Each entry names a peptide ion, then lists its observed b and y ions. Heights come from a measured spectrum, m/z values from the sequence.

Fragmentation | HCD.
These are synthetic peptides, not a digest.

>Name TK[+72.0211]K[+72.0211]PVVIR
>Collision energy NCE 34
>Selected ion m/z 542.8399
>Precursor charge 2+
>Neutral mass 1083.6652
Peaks
175.119; 18 y1
288.203; 5 y2
302.171; 25 b2
387.271; 6 y3
392.258; 4 y6++
486.340; 2 y4
492.316; 4 y7++
502.287; 13 b3
583.393; 100 y5
783.509; 56 y6

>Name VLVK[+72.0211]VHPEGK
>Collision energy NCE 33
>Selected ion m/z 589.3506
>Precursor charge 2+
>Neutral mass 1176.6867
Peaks
147.113; 17 y1
204.134; 25 y2
213.160; 75 b2
333.177; 9 y3
430.230; 83 y4
433.740; 15 y7++
483.274; 25 y8++
512.344; 14 b4
539.816; 21 y9++
567.289; 32 y5
666.357; 47 y6
866.473; 77 y7
965.541; 100 y8
1078.625; 16 y9

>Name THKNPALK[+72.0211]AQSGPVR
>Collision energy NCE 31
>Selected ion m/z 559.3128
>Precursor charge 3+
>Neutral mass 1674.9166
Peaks
175.119; 29 y1
184.108; 2 b3++
186.124; 3 y3++
214.634; 1 y4++
239.114; 28 b2
274.187; 3 y2
289.656; 3 b5++
322.180; 2 y6++
325.174; 16 b6++
357.698; 1 y7++
367.209; 7 b3
371.240; 11 y3
381.716; 7 b7++
428.262; 32 y4
457.756; 5 y8++
481.252; 15 b4
481.775; 25 b8++
514.298; 3 y9++
515.294; 62 y5
517.293; 14 b9++
578.305; 1 b5
581.322; 7 b10++
598.343; 4 y11++
624.838; 1 b11++
643.352; 53 y6
649.342; 7 b6
653.349; 4 b12++
714.389; 100 y7
719.412; 8 y13++
762.426; 21 b7
787.942; 2 y14++
914.505; 38 y8
962.542; 5 b8
1027.589; 17 y9
1033.579; 5 b9
1098.627; 1 y10
1195.679; 1 y11

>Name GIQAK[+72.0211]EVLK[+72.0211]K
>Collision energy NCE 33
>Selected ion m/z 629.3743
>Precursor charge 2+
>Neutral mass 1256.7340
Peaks
147.113; 46 y1
171.113; 39 b2
299.171; 45 b3
347.229; 84 y2
370.208; 13 b4
444.774; 9 y6++
460.313; 61 y3
544.322; 5 y8++
559.381; 40 y4
570.325; 5 b5
688.424; 61 y5
699.367; 2 b6
798.436; 6 b7
888.540; 59 y6
911.520; 3 b8
959.577; 100 y7
1087.636; 31 y8

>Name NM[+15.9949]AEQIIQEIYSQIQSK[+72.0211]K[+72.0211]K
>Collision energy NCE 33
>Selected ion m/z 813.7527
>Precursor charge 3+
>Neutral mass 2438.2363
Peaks
147.113; 24 y1
262.086; 38 b2
333.123; 11 b3
347.229; 43 y2
438.263; 4 y6++
462.165; 18 b4
547.345; 23 y3
590.224; 41 b5
634.377; 81 y4
703.308; 100 b6
762.436; 69 y5
816.392; 51 b7
875.520; 58 y6
944.451; 14 b8
1003.578; 25 y7
1073.493; 59 b9
1090.610; 76 y8
1186.577; 10 b10
1253.674; 85 y9
1366.758; 10 y10
1495.800; 8 y11

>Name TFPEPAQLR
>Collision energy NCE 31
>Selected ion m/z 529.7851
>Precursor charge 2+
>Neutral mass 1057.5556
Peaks
175.119; 24 y1
249.123; 12 b2
288.203; 5 y2
292.679; 30 y5++
405.727; 34 y7++
416.262; 3 y3
475.219; 1 b4
479.261; 1 y8++
487.299; 3 y4
572.271; 1 b5
584.352; 100 y5
713.394; 8 y6
771.367; 1 b7
810.447; 71 y7
957.515; 1 y8

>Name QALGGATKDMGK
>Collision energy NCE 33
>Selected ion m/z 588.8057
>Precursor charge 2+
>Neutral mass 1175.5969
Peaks
147.113; 25 y1
200.103; 11 b2
313.187; 2 b3
335.175; 1 y3
370.208; 12 b4
427.230; 1 b5
450.202; 2 y4
524.776; 1 y11++
578.297; 2 y5
807.403; 100 y8
1030.499; 2 b11
1048.546; 9 y11

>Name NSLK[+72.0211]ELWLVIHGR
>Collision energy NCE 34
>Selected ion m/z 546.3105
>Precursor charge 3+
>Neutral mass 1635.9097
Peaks
175.119; 32 y1
185.103; 10 y3++
202.082; 24 b2
232.140; 27 y2
241.645; 8 y4++
291.180; 7 y5++
315.166; 12 b3
347.722; 7 y6++
369.199; 63 y3
440.761; 8 y7++
482.283; 98 y4
497.303; 6 y8++
515.282; 5 b4
561.825; 8 y9++
581.352; 100 y5
644.325; 6 b5
661.883; 10 y10++
694.436; 80 y6
757.409; 7 b6
880.515; 43 y7
943.488; 6 b7
993.599; 27 y8
1122.642; 20 y9

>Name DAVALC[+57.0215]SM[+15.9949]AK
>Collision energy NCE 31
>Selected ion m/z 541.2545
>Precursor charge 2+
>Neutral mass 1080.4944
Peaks
147.113; 55 y1
187.071; 100 b2
218.150; 36 y2
286.140; 51 b3
357.177; 20 b4
365.185; 15 y3
452.217; 13 y4
470.261; 3 b5
483.741; 4 y9++
717.324; 2 b7
864.359; 1 b8

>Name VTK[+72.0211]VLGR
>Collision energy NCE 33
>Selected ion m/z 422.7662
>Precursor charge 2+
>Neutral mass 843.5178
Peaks
175.119; 42 y1
201.123; 11 b2
232.140; 15 y2
322.708; 7 y5++
345.224; 48 y3
373.232; 5 y6++
401.239; 15 b3
444.293; 100 y4
644.409; 81 y5
745.457; 64 y6

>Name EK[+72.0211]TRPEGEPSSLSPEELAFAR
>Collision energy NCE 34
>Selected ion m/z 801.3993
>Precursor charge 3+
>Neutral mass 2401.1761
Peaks
175.119; 19 y1
246.156; 3 y2
330.166; 6 b2
393.224; 6 y3
464.262; 10 y4
466.745; 23 y8++
500.241; 5 b8++
510.261; 4 y9++
548.767; 4 b9++
577.346; 12 y5
587.315; 6 b4
592.283; 4 b10++
635.799; 3 b11++
706.388; 20 y6
735.857; 3 b13++
795.394; 6 y15++
813.410; 4 b6
835.431; 17 y7
870.432; 5 b7
932.484; 100 y8
999.474; 48 b8
1019.516; 53 y9
1132.600; 6 y10
1183.559; 6 b10
1219.632; 8 y11
1270.591; 11 b11
1306.664; 4 y12
1383.675; 6 b12
1403.717; 4 y13
1470.707; 13 b13

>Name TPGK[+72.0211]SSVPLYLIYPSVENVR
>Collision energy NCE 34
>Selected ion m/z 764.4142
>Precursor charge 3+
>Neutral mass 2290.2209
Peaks
175.119; 17 y1
199.108; 3 b2
388.230; 4 y3
400.717; 16 y7++
413.719; 6 b8++
456.245; 4 b4
470.261; 2 b9++
482.248; 3 y8++
517.273; 4 y4
543.277; 2 b5
551.793; 8 b10++
616.341; 6 y5
703.373; 14 y6
729.378; 20 b7
800.426; 100 y7
939.515; 30 b9
963.489; 39 y8
1076.573; 16 y9
1102.578; 19 b10
1189.658; 4 y10
1215.662; 8 b11

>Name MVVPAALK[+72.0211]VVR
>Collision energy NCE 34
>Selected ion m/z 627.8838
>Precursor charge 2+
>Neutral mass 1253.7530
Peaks
175.119; 21 y1
231.116; 44 b2
274.187; 2 y2
330.185; 4 b3
373.256; 2 y3
463.295; 30 y8++
512.829; 2 y9++
573.372; 7 y4
686.456; 7 y5
757.493; 15 y6
828.530; 21 y7
925.583; 100 y8
1024.651; 11 y9
1123.720; 2 y10